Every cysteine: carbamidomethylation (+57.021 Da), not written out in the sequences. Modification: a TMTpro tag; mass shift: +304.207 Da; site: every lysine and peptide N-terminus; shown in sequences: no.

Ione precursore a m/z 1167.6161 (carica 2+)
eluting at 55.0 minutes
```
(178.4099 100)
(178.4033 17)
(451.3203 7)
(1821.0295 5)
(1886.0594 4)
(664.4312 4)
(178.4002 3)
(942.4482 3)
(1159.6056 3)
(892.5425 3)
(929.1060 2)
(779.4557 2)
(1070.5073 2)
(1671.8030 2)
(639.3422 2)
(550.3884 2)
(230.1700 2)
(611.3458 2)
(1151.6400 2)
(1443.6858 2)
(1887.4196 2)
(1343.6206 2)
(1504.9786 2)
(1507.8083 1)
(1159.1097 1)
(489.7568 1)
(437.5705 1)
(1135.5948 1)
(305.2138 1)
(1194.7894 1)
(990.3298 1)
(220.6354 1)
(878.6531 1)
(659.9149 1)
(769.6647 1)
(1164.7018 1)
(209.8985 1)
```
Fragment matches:
- y1+, 451.3203
- y2+, 550.3884
- y3+, 664.4312
- y4+, 779.4557
- y5+, 892.5425
- y7+, 1151.6400
- y10+, 1507.8083
- b3+, 639.3422
- b6+, 942.4482
- b7+, 1070.5073
- b9+, 1343.6206
- a3+, 611.3458
- parent-NH3++, 1159.1097
- whole tag, 305.2138
- parent-NH3++ iso1, 1159.6056
Candidate: GNYSTDQLCVLDNVK
Confidence in the match: 0.99
Calculated monoisotopic mass: 2333.2182 Da; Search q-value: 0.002; Organism: Homo sapiens; Measured neutral mass: 2333.218 Da; Order not shown by the fragments: G1-Y3, S4-T5

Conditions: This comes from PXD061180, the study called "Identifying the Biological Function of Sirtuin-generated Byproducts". This sample is of Homo sapiens origin. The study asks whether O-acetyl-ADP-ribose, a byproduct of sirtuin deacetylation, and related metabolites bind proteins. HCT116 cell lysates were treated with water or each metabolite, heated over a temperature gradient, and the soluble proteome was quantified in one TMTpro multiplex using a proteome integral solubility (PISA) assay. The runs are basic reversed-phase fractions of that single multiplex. Conditions of this sample: strain: HCT116; material: cell lysate; extract: soluble fraction after 48-58 °C heat gradient; multiplexed treatments: water control, O-acetyl-ADP-ribose, ADP-ribose, nicotinamide, NAD, AMP (1 mM each). Digestion enzyme: trypsin. The measurements used Orbitrap Fusion Lumos as the mass spectrometer and HCD for fragmentation.